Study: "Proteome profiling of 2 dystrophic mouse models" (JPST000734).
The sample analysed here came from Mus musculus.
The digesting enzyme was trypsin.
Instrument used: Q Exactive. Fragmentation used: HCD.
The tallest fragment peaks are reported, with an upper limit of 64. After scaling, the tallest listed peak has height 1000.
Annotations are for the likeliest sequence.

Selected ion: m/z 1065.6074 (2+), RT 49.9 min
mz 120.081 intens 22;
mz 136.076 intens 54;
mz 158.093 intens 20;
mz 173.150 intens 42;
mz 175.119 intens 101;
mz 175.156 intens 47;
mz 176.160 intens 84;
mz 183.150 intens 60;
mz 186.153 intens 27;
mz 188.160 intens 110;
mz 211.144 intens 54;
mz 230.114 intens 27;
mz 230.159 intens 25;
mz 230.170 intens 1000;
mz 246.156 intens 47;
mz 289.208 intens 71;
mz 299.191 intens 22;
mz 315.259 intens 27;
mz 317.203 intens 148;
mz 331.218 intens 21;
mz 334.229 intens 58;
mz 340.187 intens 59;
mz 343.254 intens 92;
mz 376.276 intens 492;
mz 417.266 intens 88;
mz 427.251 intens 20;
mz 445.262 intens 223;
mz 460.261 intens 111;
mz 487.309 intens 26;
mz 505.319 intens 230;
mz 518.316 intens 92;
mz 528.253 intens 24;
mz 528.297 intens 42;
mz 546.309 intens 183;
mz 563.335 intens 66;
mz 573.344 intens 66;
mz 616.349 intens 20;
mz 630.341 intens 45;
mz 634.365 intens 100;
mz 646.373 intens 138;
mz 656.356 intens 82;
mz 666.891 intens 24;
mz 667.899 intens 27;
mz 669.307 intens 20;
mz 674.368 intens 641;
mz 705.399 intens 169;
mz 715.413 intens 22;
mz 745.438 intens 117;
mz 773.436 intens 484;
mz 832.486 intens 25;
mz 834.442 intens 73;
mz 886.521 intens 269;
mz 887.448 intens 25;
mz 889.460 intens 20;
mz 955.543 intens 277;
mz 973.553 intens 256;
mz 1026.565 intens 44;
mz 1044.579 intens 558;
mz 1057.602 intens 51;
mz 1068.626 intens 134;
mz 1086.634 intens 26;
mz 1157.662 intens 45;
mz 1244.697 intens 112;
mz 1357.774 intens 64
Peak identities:
m/z 376.276: y1 +K(tmt)
m/z 505.319: y2 +E
m/z 634.365: y3 +E
m/z 705.399: y4 +A
m/z 834.442: y5 +E
m/z 1044.579: y7 +PL
m/z 1157.662: y8 +I
m/z 1244.697: y9 +S
m/z 1357.774: y10 +I
m/z 317.203: b1 +(tmt)-S
m/z 445.262: b2 +Q
m/z 546.309: b3 +T
m/z 674.368: b4 +Q
m/z 773.436: b5 +V
m/z 886.521: b6 +I
m/z 973.553: b7 +S
m/z 1086.634: b8 +I
m/z 487.309: y2-H2O
m/z 616.349: y3-H2O
m/z 1026.565: y7-H2O
m/z 427.251: b2-H2O
m/z 528.297: b3-H2O
m/z 656.356: b4-H2O
m/z 955.543: b7-H2O
m/z 1068.626: b8-H2O
m/z 289.208: a1
m/z 417.266: a2
m/z 518.316: a3
m/z 646.373: a4
m/z 745.438: a5
m/z 183.150: IP-CO internal
m/z 211.144: IP internal
m/z 230.114: QT internal
m/z 340.187: PLE internal
m/z 669.307: PLEAEE internal
m/z 230.170: whole tag
Matches: {"(tmt)-SQTQVISIPLEAEEK(tmt)": "confident"}
Modifications: a TMT 6/10/11-plex tag on the N-terminus and a TMT 6/10/11-plex tag on K15 | Share of listed intensity explained: 83% | Protein's organism: Mus musculus | Observed mass: 2129.200 Da